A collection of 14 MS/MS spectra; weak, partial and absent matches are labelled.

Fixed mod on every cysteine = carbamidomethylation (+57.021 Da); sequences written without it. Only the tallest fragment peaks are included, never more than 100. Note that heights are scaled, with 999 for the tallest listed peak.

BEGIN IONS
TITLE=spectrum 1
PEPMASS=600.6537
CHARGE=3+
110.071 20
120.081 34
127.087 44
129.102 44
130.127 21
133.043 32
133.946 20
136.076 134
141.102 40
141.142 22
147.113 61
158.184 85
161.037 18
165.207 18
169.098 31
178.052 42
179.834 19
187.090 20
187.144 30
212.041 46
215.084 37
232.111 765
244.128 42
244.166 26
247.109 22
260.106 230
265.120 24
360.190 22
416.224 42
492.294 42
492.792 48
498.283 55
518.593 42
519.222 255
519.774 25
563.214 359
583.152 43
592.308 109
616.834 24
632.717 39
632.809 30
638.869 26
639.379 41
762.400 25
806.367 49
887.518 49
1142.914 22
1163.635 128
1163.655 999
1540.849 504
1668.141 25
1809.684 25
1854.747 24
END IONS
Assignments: 110.071 = immonium H, 129.102 = y1-H2O, 133.043 = a1, 136.076 = immonium Y, 141.102 = internal PA-CO, 147.113 = y1, 169.098 = internal PA, 232.111 = a2, 247.109 = internal YT-H2O, 260.106 = b2, 265.120 = internal YT, 498.283 = y9^2, 638.869 = y12^2, 1163.655 = y11, 1540.849 = y14
Best candidate: CVYTIPAHQNLVTGVK
Probability: 0.90
Formula: C80H130N22O23S | Explained intensity: 60% | Bonds covered: 5 of 15 | Protein: U4/U6 small nuclear ribonucleoprotein Prp4 (PRPF4, O43172) | Organism: Homo sapiens | Precursor neutral mass: 1798.939 Da

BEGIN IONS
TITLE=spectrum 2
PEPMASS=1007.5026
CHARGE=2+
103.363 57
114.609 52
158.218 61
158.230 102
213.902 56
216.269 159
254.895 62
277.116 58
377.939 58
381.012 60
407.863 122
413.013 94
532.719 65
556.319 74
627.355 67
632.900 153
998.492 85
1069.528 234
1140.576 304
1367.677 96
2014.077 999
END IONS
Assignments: 556.319 = y5, 627.355 = y6, 998.492 = y9, 1069.528 = y10, 1140.576 = y11, 1367.677 = y13
Best candidate: IEFEQNLAANEQAGPINR
Probability: 0.90
Formula: C86H136N26O30 | Explained intensity: 29% | Bonds covered: 6 of 17 | Protein: E3 ubiquitin-protein ligase BRE1B (RNF40, O75150) | Organism: Homo sapiens | Precursor neutral mass: 2012.991 Da

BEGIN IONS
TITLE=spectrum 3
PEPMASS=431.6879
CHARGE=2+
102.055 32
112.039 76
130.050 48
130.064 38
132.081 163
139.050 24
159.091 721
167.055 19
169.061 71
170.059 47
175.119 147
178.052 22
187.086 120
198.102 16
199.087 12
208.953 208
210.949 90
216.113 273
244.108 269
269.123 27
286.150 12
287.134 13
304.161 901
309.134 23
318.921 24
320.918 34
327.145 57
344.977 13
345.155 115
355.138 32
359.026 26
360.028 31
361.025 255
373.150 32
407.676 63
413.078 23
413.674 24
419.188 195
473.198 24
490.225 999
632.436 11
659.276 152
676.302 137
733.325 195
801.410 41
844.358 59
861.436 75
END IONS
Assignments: 102.055 = a1, 130.050 = b1, 159.091 = immonium W, 169.061 = b2-H2O, 175.119 = y1, 216.113 = internal GW-CO, 244.108 = internal GW, 286.150 = y2-H2O, 287.134 = y2-NH3, 304.161 = y2, 345.155 = a3, 355.138 = b3-H2O, 373.150 = b3, 419.188 = y3, 473.198 = y4-NH3, 490.225 = y4, 659.276 = y5-NH3, 676.302 = y5, 733.325 = y6
Best candidate: (ac)-SGWADER
Probability: 0.99
Formula: C36H51N11O14 | Explained intensity: 73% | Bonds covered: 6 of 6 | Protein: Serine/arginine-rich splicing factor 9 (SRSF9, Q13242) | Organism: Homo sapiens | Precursor neutral mass: 861.361 Da

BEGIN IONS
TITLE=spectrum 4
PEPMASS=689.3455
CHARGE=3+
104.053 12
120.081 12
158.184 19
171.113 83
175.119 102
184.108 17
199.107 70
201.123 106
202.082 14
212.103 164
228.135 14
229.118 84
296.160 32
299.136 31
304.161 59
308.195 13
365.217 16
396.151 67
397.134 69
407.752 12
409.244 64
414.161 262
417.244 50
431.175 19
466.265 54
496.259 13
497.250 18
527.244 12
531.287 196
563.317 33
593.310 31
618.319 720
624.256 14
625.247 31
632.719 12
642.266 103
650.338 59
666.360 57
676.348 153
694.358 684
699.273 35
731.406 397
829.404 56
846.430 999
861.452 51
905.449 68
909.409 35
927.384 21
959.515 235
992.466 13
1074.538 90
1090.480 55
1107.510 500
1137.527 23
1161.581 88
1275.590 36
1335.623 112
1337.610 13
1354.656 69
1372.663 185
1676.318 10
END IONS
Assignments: 104.053 = immonium M, 171.113 = a2, 175.119 = y1, 184.108 = internal PN-CO, 199.107 = b2, 201.123 = internal LS, 202.082 = internal NS, 212.103 = internal PN, 228.135 = internal NL, 229.118 = internal DI, 296.160 = b3, 299.136 = internal PNS, 304.161 = y2, 308.195 = internal PPL, 365.217 = internal PPLG, 409.244 = b4, 414.161 = internal PNSD, 417.244 = y3, 431.175 = internal SDID, 466.265 = b5, 496.259 = internal PLGPM, 527.244 = internal PNSDI, 531.287 = y4, 563.317 = b6, 593.310 = internal PPLGPM, 618.319 = y5, 666.360 = a7, 676.348 = b7-H2O, 694.358 = b7, 731.406 = y6, 846.430 = y7, 905.449 = b9, 959.515 = y8, 1074.538 = y9, 1090.480 = b11-NH3, 1107.510 = b11, 1161.581 = y10, 1335.623 = b13, 1354.656 = y12-H2O, 1372.663 = y12
Best candidate: TPPLGPMPNSDIDLSNLER
Probability: 0.99
Formula: C88H144N24O31S | Explained intensity: 89% | Bonds covered: 16 of 18 | Protein: Large ribosomal subunit protein mL38 (MRPL38, Q96DV4) | Organism: Homo sapiens | Precursor neutral mass: 2065.015 Da

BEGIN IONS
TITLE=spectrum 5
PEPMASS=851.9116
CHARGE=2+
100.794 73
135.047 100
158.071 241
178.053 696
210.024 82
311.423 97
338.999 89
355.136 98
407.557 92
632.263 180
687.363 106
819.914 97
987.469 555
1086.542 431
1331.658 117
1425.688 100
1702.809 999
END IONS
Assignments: 687.363 = y5, 819.914 = parent-CH4SO^2, 987.469 = y7, 1086.542 = y8, 1702.809 = parent
Best candidate: MPQM(ox)IVNWQQQQR
Probability: 0.50
Lower-ranked matches: M(ox)PQMIVNWQQQQR (confidence 0.40)
The site of the modification is ambiguous.
Protein: Large ribosomal subunit protein mL64 (GADD45GIP1, Q8TAE8) | Organism: Homo sapiens | Precursor neutral mass: 1701.809 Da

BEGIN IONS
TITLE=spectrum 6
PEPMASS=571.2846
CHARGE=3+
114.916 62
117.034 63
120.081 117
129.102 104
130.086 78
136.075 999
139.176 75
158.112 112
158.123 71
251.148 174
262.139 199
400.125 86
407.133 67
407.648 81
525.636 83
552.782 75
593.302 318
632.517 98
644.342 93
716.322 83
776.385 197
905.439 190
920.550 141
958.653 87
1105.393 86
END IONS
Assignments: 129.102 = y1-H2O, 130.086 = y1-NH3, 136.075 = immonium Y, 262.139 = y2, 644.342 = b6, 776.385 = y6, 905.439 = y7
Best candidate: VTAMQLYECQLIDK
Probability: 0.90
Formula: C74H122N18O24S2 | Explained intensity: 50% | Bonds covered: 4 of 13 | Protein: Desmoplakin (DSP, P15924) | Organism: Homo sapiens | Precursor neutral mass: 1710.832 Da

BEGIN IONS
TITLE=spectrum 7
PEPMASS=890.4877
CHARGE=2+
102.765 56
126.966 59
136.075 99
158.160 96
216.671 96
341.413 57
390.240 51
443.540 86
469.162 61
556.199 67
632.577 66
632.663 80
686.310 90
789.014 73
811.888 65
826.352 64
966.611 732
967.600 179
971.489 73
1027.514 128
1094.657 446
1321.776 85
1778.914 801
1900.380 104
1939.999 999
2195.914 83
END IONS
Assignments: 556.199 = b6-NH3, 686.310 = b7, 966.611 = y8, 1094.657 = y9, 1321.776 = y11
Best candidate: SGENANIQPNIQLILR
Probability: 0.60
Precursor neutral mass: 1778.961 Da

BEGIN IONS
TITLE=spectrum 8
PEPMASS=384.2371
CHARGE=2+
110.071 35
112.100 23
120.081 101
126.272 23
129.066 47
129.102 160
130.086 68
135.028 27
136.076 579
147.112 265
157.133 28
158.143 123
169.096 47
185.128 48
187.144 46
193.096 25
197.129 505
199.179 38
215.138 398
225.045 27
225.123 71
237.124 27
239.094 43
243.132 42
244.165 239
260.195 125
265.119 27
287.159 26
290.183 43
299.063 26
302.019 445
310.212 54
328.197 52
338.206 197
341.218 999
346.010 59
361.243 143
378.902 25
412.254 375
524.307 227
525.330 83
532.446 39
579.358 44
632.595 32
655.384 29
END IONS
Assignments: 129.102 = y1-H2O, 130.086 = y1-NH3, 147.112 = y1, 157.133 = internal IA-CO, 169.096 = internal AP, 185.128 = internal IA, 215.138 = a2, 225.123 = b2-H2O, 243.132 = b2, 244.165 = y2, 338.206 = b3-H2O, 341.218 = y3, 412.254 = y4, 524.307 = b5
Best candidate: ELIAPPK
Probability: 0.99
Formula: C36H62N8O10 | Explained intensity: 52% | Bonds covered: 5 of 6 | Protein: Probable helicase with zinc finger domain (HELZ, P42694) | Organism: Homo sapiens | Precursor neutral mass: 766.460 Da

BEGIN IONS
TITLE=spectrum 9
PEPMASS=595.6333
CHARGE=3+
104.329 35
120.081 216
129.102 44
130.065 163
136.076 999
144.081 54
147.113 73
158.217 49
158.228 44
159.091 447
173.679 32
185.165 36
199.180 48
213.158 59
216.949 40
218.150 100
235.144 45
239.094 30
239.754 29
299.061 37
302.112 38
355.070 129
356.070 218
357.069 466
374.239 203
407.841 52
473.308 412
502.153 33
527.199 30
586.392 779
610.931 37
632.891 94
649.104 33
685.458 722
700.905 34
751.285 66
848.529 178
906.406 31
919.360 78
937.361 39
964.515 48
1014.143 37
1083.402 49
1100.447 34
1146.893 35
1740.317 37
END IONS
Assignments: 120.081 = immonium F, 129.102 = y1-H2O, 136.076 = immonium Y, 147.113 = y1, 159.091 = immonium W, 185.165 = internal VL-CO, 213.158 = internal VL, 218.150 = y2, 302.112 = internal DW, 374.239 = y4, 473.308 = y5, 586.392 = y6, 685.458 = y7, 751.285 = b7, 848.529 = y8, 919.360 = b8-H2O, 937.361 = b8, 1083.402 = b9-NH3, 1100.447 = b9
Best candidate: FSNTGEDWYVLVGVAK
Probability: 0.99
Formula: C83H121N19O25 | Explained intensity: 70% | Bonds covered: 8 of 15 | Protein: Splicing factor 3B subunit 3 (SF3B3, Q15393) | Organism: Homo sapiens | Precursor neutral mass: 1783.878 Da

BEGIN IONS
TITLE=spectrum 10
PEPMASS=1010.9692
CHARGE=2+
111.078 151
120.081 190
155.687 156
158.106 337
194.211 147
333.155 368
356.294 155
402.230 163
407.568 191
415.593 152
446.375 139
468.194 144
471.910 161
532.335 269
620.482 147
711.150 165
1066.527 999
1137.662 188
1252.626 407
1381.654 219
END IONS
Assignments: 120.081 = immonium F, 333.155 = b3, 1066.527 = y9, 1252.626 = y11
Best candidate: FNACFESVATNIDEIYK
Probability: 0.60
Precursor neutral mass: 2019.924 Da

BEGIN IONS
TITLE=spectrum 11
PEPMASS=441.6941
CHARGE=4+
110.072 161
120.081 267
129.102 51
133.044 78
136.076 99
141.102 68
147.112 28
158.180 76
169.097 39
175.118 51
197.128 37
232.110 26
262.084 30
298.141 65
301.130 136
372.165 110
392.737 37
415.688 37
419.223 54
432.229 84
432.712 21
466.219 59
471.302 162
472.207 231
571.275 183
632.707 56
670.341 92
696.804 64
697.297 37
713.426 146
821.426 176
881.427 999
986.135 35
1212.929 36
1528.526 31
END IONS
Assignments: 110.072 = immonium H, 120.081 = immonium F, 133.044 = immonium C(cam), 136.076 = immonium Y, 175.118 = y1, 372.165 = b3, 415.688 = y6^2, 466.219 = y7^2, 472.207 = y3, 571.275 = y4, 670.341 = y5, 696.804 = y11^2
Best candidate: AYHPGCFTCVVCHR
Probability: 0.99
Formula: C75H110N24O20S3 | Explained intensity: 37% | Bonds covered: 7 of 13 | Protein: Thyroid receptor-interacting protein 6 (TRIP6, Q15654) | Organism: Homo sapiens | Precursor neutral mass: 1762.747 Da

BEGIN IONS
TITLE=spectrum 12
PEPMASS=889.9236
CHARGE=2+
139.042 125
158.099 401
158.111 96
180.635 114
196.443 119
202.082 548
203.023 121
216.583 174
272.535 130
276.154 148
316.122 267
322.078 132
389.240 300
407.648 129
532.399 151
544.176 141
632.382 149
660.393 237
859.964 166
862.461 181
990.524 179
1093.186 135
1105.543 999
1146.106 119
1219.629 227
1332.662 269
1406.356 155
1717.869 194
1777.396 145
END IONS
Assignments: 202.082 = b2, 276.154 = y2, 316.122 = b3, 389.240 = y3, 544.176 = b5-NH3, 660.393 = y6, 862.461 = y8, 990.524 = y9, 1105.543 = y10, 1332.662 = y12
Best candidate: SNNMNLDQAMSALLEK
Probability: 0.99
Formula: C72H123N21O27S2 | Explained intensity: 52% | Bonds covered: 9 of 15 | Protein: Trinucleotide repeat-containing gene 6C protein (TNRC6C, Q9HCJ0) | Organism: Homo sapiens | Precursor neutral mass: 1777.833 Da

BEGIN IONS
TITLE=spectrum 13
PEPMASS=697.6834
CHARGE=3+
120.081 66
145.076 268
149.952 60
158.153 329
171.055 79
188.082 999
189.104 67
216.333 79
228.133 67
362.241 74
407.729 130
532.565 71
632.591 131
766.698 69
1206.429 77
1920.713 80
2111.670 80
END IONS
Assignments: 120.081 = immonium F, 189.104 = y3^2
Best candidate: TDASVSHLSGLNIGSGAFETK
Probability: 0.60
Precursor neutral mass: 2090.028 Da

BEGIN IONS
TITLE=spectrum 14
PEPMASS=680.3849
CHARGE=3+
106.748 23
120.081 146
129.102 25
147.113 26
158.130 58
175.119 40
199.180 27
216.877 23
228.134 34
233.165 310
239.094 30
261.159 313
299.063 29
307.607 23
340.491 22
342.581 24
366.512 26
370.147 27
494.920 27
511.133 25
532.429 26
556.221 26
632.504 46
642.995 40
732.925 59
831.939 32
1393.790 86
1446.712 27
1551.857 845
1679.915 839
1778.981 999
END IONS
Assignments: 120.081 = immonium F, 175.119 = y1, 228.134 = internal VQ, 233.165 = a2, 261.159 = b2, 1393.790 = y14, 1551.857 = y16, 1679.915 = y17, 1778.981 = y18
Best candidate: FLVQSAERPGASLGPGALLR
Probability: 0.90
Formula: C91H151N27O26 | Explained intensity: 84% | Bonds covered: 5 of 19 | Protein: Fibrosin-1-like protein (FBRSL1, Q9HCM7) | Organism: Homo sapiens | Precursor neutral mass: 2038.133 Da

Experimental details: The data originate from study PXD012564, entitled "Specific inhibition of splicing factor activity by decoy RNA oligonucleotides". Sample origin: Homo sapiens. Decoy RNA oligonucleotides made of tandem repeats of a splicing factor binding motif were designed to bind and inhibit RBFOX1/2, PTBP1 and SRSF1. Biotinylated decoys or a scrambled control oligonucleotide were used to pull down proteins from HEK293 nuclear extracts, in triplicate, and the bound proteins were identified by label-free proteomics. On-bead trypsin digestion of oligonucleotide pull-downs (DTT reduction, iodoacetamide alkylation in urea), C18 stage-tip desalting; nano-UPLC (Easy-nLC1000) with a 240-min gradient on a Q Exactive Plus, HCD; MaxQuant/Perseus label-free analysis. Proteins were proteolysed with trypsin. The software merged each recognised isotope cluster into one peak at charge 1.